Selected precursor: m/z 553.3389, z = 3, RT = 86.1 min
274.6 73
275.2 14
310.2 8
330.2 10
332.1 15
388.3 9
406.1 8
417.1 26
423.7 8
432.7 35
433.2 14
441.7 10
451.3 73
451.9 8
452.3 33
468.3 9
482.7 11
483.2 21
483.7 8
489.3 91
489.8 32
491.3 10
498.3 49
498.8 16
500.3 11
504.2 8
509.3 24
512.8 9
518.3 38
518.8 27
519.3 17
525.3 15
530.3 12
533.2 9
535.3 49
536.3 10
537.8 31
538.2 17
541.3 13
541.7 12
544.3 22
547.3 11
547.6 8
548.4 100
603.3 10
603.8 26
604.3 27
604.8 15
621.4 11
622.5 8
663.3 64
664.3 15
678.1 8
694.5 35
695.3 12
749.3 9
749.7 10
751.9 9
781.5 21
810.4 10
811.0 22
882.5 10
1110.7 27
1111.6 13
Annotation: 451.3: y1+, 548.4: y2+, 274.6: y2++, 663.3: y3+, 482.7: y6++, 468.3: b1+, 694.5: b3+, 781.5: b4+, 882.5: b5+, 441.7: b5++, 498.3: b6++, 1110.7: b7+, 604.3: b8++, 432.7: b5-H2O++, 489.3: b6-H2O++, 530.3: y7-H2O++ or y2-H2O+, 547.6: parent-H2O+++, 664.3: y3+ isotope, 695.3: b3+ isotope, 1111.6: b7+ isotope
Candidate: [TMTpro]-YLLSTLDPK[TMTpro]
Conf.: 0.99
Molecular formula: C65[13C]14H130N12[15N]4O21
Cleavages seen: 7 of 8
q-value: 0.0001
Source protein: Putative lipoprotein (KY5_0523c, A0A291Q1C1)

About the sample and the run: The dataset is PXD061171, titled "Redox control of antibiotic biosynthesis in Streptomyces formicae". Species sampled: Streptomyces formicae. Sample details: material: whole-cell biomass; medium: SFM agar; time: 5 days growth. Digestion enzyme: trypsin. The measurements used Orbitrap Eclipse as the mass spectrometer and CID for fragmentation. Expect fragment mass errors of up to 0.5 m/z.